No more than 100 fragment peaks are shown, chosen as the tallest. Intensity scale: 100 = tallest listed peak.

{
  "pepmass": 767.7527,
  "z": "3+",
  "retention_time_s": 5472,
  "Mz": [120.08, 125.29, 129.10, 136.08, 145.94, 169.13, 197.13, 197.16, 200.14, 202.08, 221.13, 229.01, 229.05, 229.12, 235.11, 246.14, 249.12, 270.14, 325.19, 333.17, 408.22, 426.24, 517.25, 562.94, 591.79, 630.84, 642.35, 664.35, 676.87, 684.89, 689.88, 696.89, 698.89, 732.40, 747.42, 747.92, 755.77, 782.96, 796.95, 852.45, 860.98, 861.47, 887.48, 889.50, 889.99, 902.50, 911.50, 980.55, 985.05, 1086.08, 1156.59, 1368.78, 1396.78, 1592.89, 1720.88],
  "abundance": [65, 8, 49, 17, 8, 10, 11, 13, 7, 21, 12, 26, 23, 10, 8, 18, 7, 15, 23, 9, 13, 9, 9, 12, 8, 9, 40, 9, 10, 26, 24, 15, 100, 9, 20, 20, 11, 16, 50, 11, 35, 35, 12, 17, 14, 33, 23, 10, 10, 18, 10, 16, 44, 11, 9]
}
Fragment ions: {"b12++": 698.89, "Imm-F": 120.08, "b14++": 796.95, "b12": 1396.78, "b11++": 642.35, "b15++": 860.98, "b16-H2O++": 902.50, "b12-H2O++": 689.88, "b16++": 911.50, "int(PVQ)": 325.19, "int(SN)": 202.08, "b13++ iso1": 747.92, "b13++": 747.42, "y2": 246.14, "a12": 1368.78, "int(TF-CO)": 221.13, "y8-H2O": 887.48, "b14": 1592.89, "b15-NH3++": 852.45, "int(PV)": 197.13, "y2-NH3": 229.12, "b17++": 985.05, "b3-H2O++": 169.13, "int(PVQT)": 426.24, "y3": 333.17, "int(FS)": 235.11, "int(TF)": 249.12}
First choice: KLLEGEENRITIPVQTFSNL (90%)
Share of listed intensity explained: 61% | Backbone bonds with an ion: 8 of 19 | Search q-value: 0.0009 | Cleavage: one end was not made by the enzyme

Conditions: Sample organism: Homo sapiens. The proteins were cleaved with Lys-N. How were the spectra acquired? On Orbitrap Eclipse, using HCD.